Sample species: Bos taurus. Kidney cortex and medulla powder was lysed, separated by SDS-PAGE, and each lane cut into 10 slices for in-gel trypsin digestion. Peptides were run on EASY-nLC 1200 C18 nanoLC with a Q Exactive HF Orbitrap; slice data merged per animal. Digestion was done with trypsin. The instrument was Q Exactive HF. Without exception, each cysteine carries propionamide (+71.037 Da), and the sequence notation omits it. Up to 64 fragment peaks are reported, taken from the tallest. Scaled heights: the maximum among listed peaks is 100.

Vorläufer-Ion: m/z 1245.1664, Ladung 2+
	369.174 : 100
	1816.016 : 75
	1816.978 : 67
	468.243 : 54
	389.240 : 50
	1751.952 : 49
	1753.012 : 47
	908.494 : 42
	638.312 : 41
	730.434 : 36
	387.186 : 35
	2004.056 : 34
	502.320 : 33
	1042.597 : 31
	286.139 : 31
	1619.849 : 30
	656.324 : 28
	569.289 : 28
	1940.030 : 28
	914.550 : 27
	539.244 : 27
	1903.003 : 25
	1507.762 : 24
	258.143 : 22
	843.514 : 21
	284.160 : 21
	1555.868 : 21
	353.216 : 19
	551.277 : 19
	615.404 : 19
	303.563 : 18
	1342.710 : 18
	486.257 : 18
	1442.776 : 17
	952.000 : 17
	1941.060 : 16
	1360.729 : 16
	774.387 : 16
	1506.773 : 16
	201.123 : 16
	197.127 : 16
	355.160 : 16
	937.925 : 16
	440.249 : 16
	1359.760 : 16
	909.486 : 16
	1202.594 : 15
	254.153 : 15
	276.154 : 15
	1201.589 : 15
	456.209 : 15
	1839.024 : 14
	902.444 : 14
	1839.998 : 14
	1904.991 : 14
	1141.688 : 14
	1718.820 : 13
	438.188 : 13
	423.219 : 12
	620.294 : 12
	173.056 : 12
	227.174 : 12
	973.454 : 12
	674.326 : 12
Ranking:
- DGLTVTSPVLM[Oxidation]W[Dioxidation]VQALDIILEK [90%]
PTMs: oxidation on M11 and dioxidation on W12; Elemental formula: C112H185N25O36S; Mass error: +1.9 ppm; Bonds covered: 18 of 21; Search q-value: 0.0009; Species: Bos taurus; Observed mass: 2488.318 Da; Order not fixed by the main ion series: D1-G2, P8-V9, E21-K22
Peak identities:
369.174	b4-H2O
1816.016	y15
468.243	b5-H2O
389.240	y3
908.494	y15²⁺
730.434	y6
387.186	b4
2004.056	y17
502.320	y4
1042.597	y9
286.139	b3
1619.849	y13
656.324	b7-H2O
569.289	b6-H2O
914.550	y8
1903.003	y16
258.143	a3
843.514	y7
284.160	int. SPV
1555.868	y13-CH4SO
615.404	y5
1342.710	y11-NH3
486.257	b5
1442.776	y12-CH4SO
952.000	y16²⁺
1506.773	y12
201.123	int. TV
197.127	int. PV
1359.760	y11
276.154	y2
1839.024	y16-CH4SO
1141.688	y10
173.056	b2
227.174	int. II
674.326	b7